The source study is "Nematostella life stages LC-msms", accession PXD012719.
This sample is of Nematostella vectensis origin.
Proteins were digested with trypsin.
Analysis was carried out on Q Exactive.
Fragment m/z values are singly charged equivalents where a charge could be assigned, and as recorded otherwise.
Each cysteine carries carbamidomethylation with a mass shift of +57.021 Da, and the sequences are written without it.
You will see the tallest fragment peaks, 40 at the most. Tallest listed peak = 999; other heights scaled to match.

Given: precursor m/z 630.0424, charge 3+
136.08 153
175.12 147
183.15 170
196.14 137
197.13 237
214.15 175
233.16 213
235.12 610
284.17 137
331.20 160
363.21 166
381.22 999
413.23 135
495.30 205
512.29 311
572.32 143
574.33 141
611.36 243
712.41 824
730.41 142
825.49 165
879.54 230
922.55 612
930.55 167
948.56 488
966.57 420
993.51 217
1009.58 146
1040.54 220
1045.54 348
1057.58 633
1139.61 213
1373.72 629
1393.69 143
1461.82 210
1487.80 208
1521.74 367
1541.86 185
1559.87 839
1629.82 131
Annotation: [(175.12, "y1 +R"), (413.23, "y3 +TH"), (512.29, "y4 +V"), (611.36, "y5 +V"), (712.41, "y6 +T"), (825.49, "y7 +I"), (922.55, "y8 +P"), (1009.58, "y9 +S"), (879.54, "b8"), (966.57, "b9 +S"), (948.56, "b9-H2O")]
Peptide matches:
#1 QTLRPIGISPITVVTHR: near certain, 99%
Mass error: -0.0 ppm
Bond coverage: 8 of 16
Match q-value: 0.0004
Protein: G domain-containing protein (NEMVEDRAFT_v1g218210, A7SVQ4)
Residues: 272-288
Protein's organism: Nematostella vectensis
Observed mass: 1887.105 Da
Stretches of unproven order: Q1-I8, T15-H16